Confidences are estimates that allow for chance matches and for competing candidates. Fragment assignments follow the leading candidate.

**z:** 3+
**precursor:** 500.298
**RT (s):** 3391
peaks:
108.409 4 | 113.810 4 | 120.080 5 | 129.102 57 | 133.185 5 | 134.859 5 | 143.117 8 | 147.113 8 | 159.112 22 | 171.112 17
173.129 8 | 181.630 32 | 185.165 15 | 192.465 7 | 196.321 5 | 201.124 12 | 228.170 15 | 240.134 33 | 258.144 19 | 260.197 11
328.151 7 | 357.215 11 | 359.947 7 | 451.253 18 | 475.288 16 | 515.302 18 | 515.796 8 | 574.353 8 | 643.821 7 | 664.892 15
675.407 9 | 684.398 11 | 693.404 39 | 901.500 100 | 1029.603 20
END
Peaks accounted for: {"y1-H2O": 129.102, "a2": 143.117, "y1": 147.113, "b2": 171.112, "int SL-CO": 173.129, "int SL": 201.124, "int VK": 228.170, "b3-H2O": 240.134, "b3": 258.144, "y2": 260.197, "int PET": 328.151, "int GSLV": 357.215, "y8++": 451.253, "y4": 475.288, "y9++": 515.302, "y5": 574.353, "y12++": 664.892, "y6": 675.407, "y13-H2O++": 684.398, "y13++": 693.404, "y8": 901.500, "y9": 1029.603}
Peptide matches:
  LGSLVKPETVSQLK (prob. 99%)
Matched intensity: 79% | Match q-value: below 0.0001

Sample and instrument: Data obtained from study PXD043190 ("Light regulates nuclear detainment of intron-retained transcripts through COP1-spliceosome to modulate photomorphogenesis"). Taxonomy: Arabidopsis thaliana. Enzyme used for proteolysis: trypsin. These are HCD spectra acquired on Orbitrap Fusion.